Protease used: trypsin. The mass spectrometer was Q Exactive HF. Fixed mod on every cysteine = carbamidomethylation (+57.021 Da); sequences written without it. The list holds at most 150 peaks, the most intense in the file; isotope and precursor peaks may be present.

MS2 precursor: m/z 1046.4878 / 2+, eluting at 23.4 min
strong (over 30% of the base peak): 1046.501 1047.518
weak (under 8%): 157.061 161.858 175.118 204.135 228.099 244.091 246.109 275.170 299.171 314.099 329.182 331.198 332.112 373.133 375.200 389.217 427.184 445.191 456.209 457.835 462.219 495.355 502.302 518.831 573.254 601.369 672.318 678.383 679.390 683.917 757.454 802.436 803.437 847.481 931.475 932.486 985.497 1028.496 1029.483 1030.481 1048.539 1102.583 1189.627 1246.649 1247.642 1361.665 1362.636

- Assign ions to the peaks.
  y2 (204.135), y3 (275.170), y4 (389.217), y5 (502.302), y6 (601.369), y8 (757.454), y11 (1102.583), y12 (1189.627), y13 (1246.649), y14 (1361.665), b3 (246.109), y14-H2O²⁺ (672.318), b2-H2O (157.061), b3-H2O (228.099), b5-NH3 (456.209), precursor²⁺ (1046.501), internal AIN (299.171), y13 13C (1247.642)

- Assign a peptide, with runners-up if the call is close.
  SSAINEEDGSSEEGVVINAGK 99%

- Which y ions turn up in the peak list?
  y2, y3, y4, y5, y6, y8, y11, y12, y13 and y14.

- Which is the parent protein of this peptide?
  Protein MENT (MENT, Q9BUN1), residues 97 to 117.

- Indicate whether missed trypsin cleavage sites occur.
  The peptide contains none.

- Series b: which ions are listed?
  b3.